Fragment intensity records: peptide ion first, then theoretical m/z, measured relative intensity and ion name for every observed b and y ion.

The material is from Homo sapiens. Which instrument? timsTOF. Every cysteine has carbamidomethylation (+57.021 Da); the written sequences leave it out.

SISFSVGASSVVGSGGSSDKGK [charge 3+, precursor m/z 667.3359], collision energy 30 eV
411.701 929 y9++
440.212 907 y10++
489.746 767 y11++
621.320 316 y6
621.324 999 b6
822.395 366 y9
879.417 907 y10
978.485 570 y11
1121.584 605 b12
1178.605 176 b13

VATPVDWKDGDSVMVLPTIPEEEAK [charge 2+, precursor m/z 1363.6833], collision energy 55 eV
702.330 999 y6
897.483 348 b8
1013.515 381 y9
1126.599 808 y10
1356.708 197 y12
1600.768 730 b15

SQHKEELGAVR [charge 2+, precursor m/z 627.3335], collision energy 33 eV
353.157 999 b3
402.246 719 y4
515.330 719 y5
644.373 440 y6
773.415 599 y7
901.510 546 y8
1038.569 759 y9

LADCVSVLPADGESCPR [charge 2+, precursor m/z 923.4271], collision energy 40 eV
272.172 387 y2
460.186 296 b4
519.234 249 y4
559.254 306 b5
646.286 559 b6
705.298 177 y6
745.355 531 b7
820.325 258 y7
858.439 464 b8
891.362 540 y8
988.415 999 y9
1026.529 301 b10
1101.499 760 y10
1141.556 201 b11
1200.568 502 y11
1287.600 598 y12

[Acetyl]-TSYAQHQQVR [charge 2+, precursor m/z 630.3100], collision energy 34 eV
231.098 260 b2
274.187 412 y2
394.161 219 b3
402.246 145 y3
465.198 307 b4
530.305 517 y4
667.363 999 y5
730.315 297 b6
795.422 233 y6
866.459 408 y7
986.433 142 b8
1029.522 273 y8
1085.501 280 b9
1116.554 111 y9

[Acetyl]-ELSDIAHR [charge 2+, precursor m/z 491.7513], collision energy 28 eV
285.145 261 b2
312.178 253 y2
383.215 341 y3
487.203 375 b4
496.299 379 y4
600.288 253 b5
611.326 999 y5
698.358 738 y6
811.442 316 y7

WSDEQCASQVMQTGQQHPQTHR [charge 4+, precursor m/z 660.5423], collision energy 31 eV
312.178 318 y2
389.146 171 b3
413.226 405 y3
516.260 249 y8++
518.188 144 b4
541.284 282 y4
544.771 420 y9++
595.295 300 y10++
638.337 600 y5
646.247 273 b5
659.324 999 y11++
724.844 888 y12++
774.378 546 y13++
775.396 333 y6
806.277 138 b6
838.408 195 y14++
877.315 234 b7
881.924 237 y15++
903.454 192 y7
917.442 276 y16++
964.346 285 b8
997.458 258 y17++
1001.413 144 b17++
1031.513 126 y8
1088.534 261 y9
1092.405 723 b9
1189.582 144 y10
1191.474 168 b10

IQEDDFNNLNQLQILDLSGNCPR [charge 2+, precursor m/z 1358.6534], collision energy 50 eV
432.202 833 y3
603.267 389 y5
690.299 999 y6
918.410 688 y8
1031.494 599 y9
1144.578 644 y10
1203.528 833 b10
1272.636 278 y11
1444.670 677 b12